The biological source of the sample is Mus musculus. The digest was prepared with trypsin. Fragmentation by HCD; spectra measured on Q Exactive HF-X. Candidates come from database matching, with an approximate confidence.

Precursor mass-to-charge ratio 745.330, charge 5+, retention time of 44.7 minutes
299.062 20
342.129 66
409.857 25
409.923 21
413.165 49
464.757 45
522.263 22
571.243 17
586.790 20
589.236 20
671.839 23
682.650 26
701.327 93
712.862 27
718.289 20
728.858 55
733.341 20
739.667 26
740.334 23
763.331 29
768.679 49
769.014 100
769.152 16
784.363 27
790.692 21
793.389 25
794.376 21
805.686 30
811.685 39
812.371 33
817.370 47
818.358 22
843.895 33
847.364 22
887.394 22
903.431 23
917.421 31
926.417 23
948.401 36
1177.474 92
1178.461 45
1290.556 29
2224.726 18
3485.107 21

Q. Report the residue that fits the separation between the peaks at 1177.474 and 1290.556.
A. The interval measures 113.082 and matches leucine or isoleucine (L/I), residue mass 113.084.

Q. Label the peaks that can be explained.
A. 464.757 y7 2+, 522.263 y8 2+, 586.790 y9 2+, 671.839 y11 2+, 728.858 y12 2+, 793.389 y13 2+, 843.895 y14 2+, 917.421 y15 2+, 701.327 y18 3+, 739.667 y19 3+, 768.679 y20 3+, 811.685 y21 3+, 887.394 y24 3+, 718.289 b6, 817.370 b7, 948.401 b8, 1177.474 b11, 589.236 b11 2+, 1290.556 b12, 784.363 y13-H2O 2+, 769.014 y20 3+ M+1

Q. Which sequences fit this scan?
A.
- TDEDRTVMDGGLESDGPNM(ox)TENGLEDESRPQRR [0.99]